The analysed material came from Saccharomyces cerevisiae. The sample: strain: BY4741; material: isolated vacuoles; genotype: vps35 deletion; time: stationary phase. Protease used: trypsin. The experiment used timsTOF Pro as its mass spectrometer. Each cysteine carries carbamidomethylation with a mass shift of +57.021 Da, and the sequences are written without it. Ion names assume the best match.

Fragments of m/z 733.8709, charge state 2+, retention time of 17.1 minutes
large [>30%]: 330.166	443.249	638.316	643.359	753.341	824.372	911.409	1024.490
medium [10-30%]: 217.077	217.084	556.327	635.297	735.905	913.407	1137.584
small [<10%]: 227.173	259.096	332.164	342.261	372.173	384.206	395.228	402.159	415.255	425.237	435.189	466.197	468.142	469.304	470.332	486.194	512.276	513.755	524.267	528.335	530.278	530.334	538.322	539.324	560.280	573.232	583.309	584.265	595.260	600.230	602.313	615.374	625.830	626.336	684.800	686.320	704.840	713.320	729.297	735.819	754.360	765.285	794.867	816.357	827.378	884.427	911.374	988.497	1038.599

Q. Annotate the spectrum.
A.
y3: 395.228
y4: 524.267
y6: 638.316
y7: 753.341
y8: 824.372
y9: 911.409
y10: 1024.490
y11: 1137.584
y12++: 625.830
b2: 217.084
b3: 330.166
b4: 443.249
b5: 556.327
b6: 643.359
y11-H2O++: 560.280
b4-H2O: 425.237
b5-H2O: 538.322
a4: 415.255
a5: 528.335
a6: 615.374
LI internal: 227.173
GETF internal: 435.189
ELIL internal: 469.304

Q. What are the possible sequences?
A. SELILSADGGETFK (0.99)

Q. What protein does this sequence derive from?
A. VPS10 homolog 1 (VTH1, P40438), residues 225 to 238 (not unique: other genes encoding it, 1).

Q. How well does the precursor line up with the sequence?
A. The theoretical m/z is 733.8723, which gives an error of -1.9 ppm.

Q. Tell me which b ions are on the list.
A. b2, b3, b4, b5 and b6.

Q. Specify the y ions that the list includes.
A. y3, y4, y6, y7, y8, y9, y10, y11 and y12.